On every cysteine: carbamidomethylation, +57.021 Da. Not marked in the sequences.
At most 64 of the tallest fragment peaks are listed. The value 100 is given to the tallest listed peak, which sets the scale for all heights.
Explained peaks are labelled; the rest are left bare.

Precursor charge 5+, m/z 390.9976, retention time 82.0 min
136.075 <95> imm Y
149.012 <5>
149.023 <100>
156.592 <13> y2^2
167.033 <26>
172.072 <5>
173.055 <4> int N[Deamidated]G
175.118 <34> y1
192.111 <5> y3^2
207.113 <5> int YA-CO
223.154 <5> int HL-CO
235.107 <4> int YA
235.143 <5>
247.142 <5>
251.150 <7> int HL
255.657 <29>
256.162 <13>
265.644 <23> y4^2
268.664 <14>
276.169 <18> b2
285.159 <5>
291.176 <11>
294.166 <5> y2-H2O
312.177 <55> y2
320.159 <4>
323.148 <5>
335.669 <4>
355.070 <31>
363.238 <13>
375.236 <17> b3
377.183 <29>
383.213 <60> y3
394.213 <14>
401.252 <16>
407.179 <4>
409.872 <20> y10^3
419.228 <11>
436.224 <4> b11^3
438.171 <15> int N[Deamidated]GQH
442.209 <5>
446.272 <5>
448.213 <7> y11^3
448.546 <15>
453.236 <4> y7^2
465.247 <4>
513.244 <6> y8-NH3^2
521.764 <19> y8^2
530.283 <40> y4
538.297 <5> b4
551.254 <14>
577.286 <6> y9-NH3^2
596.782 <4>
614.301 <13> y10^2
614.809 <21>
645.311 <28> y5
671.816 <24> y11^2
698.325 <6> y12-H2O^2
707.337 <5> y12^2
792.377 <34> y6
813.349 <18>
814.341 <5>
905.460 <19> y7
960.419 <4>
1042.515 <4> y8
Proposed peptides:
* FKVYAN[Deamidated]GQHLFDFAHR, probability 99%
Precursor mass error: -1.0 ppm | Cleavages seen: 13 of 15 | Protein match: Galectin-4 (LGALS4, P56470) | Species: Homo sapiens | Measured neutral mass: 1949.952 Da | Stretches of unproven order: F1-K2, G7-Q8

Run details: This sample is of Homo sapiens origin. Sample details: material: colon mucosal biopsy (sigmoid colon); clinical group: healthy; treatment: formalin-fixed paraffin-embedded; time: 30 min at room temperature before stabilization; method: label-free nanoLC-MS/MS, Q Exactive Plus, positive HCD. Proteolysis: trypsin. Method used for fragmentation: HCD.